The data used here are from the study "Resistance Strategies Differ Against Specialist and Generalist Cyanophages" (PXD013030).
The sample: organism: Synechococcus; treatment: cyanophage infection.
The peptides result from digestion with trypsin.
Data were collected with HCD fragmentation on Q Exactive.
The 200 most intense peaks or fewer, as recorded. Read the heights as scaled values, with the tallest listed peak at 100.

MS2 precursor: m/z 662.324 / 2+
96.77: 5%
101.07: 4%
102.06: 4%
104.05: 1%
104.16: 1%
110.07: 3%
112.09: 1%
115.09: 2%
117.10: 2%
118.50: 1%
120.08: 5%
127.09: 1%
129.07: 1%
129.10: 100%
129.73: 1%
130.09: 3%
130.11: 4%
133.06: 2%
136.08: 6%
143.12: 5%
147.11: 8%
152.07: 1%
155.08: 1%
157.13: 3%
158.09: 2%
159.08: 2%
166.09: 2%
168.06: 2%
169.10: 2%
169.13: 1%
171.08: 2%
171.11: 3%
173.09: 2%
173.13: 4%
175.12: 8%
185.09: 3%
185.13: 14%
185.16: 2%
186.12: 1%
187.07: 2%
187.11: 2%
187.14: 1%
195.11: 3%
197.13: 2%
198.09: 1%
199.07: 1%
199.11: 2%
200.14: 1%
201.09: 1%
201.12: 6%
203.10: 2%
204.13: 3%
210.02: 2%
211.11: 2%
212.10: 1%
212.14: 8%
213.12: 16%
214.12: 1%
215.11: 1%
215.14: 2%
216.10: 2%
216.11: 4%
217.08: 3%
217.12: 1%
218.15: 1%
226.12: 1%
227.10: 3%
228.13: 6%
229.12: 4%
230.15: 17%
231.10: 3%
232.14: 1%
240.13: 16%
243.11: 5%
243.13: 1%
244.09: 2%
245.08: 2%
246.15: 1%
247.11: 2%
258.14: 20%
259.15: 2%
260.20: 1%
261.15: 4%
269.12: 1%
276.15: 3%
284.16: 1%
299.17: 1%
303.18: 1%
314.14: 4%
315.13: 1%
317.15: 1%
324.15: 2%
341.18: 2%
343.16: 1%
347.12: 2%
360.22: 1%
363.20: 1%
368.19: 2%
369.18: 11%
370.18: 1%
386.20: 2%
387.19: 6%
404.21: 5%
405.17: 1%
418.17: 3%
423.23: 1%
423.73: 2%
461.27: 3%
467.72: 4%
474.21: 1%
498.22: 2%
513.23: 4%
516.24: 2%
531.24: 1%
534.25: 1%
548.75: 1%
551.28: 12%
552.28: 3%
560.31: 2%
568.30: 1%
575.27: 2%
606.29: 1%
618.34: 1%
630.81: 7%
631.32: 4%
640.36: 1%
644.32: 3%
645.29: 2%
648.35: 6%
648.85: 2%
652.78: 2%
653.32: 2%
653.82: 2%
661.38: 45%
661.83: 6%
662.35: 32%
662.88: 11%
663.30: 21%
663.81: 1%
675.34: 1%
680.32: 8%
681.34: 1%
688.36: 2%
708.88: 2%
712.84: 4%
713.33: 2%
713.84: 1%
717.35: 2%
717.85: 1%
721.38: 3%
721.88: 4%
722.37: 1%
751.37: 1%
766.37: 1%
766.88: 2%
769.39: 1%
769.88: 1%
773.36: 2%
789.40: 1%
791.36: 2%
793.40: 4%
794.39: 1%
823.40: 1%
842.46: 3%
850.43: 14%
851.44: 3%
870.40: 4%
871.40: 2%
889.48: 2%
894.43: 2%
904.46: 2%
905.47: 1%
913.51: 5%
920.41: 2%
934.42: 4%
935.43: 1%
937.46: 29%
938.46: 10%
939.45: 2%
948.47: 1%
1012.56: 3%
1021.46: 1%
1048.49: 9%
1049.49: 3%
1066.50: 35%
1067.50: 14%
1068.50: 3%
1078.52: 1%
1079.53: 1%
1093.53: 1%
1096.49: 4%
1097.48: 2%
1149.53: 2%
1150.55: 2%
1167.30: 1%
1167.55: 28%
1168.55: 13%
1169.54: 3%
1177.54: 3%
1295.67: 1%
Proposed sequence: [+57.0215]-VTESGLEFQEK
Certainty: likely, 80%
Other candidates: anything else [unlikely, 20%]
Peak labels:
- imm Q, 101.07
- imm E, 102.06
- imm F, 120.08
- a1, 129.10
- y1-17, 130.09
- a1+i, 130.11
- int(GL-28), 143.12
- y1, 147.11
- int(GL), 171.11
- int(ES-18), 199.07
- int(TE-28), 203.10
- int(LE-28), 215.14
- int(ES), 217.08
- a2, 230.15
- int(TE), 231.10
- b2-18, 240.13
- int(LE), 243.13
- b2, 258.14
- b2+i, 259.15
- y2, 276.15
- b3-18, 369.18
- b3-18+i, 370.18
- y3-18, 386.20
- b3, 387.19
- y3, 404.21
- int(EFQ), 405.17
- b5-18, 513.23
- b5, 531.24
- y4-17, 534.25
- y4, 551.28
- y4+i, 552.28
- y10-18(2+), 575.27
- b6, 644.32
- precursor-18(2+), 653.32
- precursor-18(2+)+i, 653.82
- y5, 680.32
- b7, 773.36
- y7, 850.43
- y7+i, 851.44
- y8, 937.46
- y8+i, 938.46
- b9, 1048.49
- b9+i, 1049.49
- y9, 1066.50
- y9+i, 1067.50
- y10-18, 1149.53
- y10, 1167.55
- y10+i, 1168.55
- y10+2i, 1169.54